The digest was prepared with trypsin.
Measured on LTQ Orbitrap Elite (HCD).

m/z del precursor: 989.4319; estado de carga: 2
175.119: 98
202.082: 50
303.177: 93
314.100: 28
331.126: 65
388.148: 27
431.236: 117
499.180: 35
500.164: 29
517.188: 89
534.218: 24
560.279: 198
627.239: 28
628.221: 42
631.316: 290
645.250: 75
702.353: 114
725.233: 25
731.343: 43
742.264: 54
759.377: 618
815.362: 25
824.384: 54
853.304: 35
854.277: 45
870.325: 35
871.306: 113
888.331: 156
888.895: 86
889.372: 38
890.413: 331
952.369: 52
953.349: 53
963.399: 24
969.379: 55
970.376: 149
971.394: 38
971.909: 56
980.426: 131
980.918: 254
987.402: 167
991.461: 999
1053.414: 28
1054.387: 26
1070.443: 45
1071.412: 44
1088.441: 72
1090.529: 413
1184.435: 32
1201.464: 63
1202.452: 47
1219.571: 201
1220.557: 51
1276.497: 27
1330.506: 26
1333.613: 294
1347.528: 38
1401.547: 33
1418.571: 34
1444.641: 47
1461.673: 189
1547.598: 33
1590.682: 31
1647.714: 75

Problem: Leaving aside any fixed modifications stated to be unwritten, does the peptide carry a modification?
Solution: No modifications to list.

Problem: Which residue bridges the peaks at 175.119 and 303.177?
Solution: The residue matching the gap of 128.058 is glutamine (Q), residue mass 128.059.

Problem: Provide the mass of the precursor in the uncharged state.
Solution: Computed: 1976.849 Da. Method: (m/z − 1.00728) × 2.

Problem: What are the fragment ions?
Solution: {"175.119": "y1", "202.082": "b2", "303.177": "y2", "314.100": "b3-NH3", "331.126": "b3", "388.148": "b4", "431.236": "y3", "499.180": "b5-H2O", "500.164": "b5-NH3", "517.188": "b5", "560.279": "y4", "627.239": "b6-H2O", "628.221": "b6-NH3", "631.316": "y5", "645.250": "b6", "702.353": "y6", "731.343": "y13++", "742.264": "b7-NH3", "759.377": "y7", "815.362": "y15-H2O++", "870.325": "b8-H2O", "871.306": "b8-NH3", "888.331": "b8", "888.895": "y16++", "890.413": "y8", "969.379": "b9-H2O", "970.376": "b9-NH3", "980.426": "parent-H2O++", "980.918": "parent-NH3++", "987.402": "b9", "991.461": "y9", "1070.443": "b10-H2O", "1071.412": "b10-NH3", "1088.441": "b10", "1090.529": "y10", "1202.452": "b11-NH3", "1219.571": "y11", "1276.497": "b12", "1330.506": "b13-NH3", "1333.613": "y12", "1401.547": "b14-NH3", "1418.571": "b14", "1444.641": "y13-NH3", "1461.673": "y13"}

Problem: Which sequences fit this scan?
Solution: SNEGEQNEVTMGAAEQQR
Conf.: confident, 99%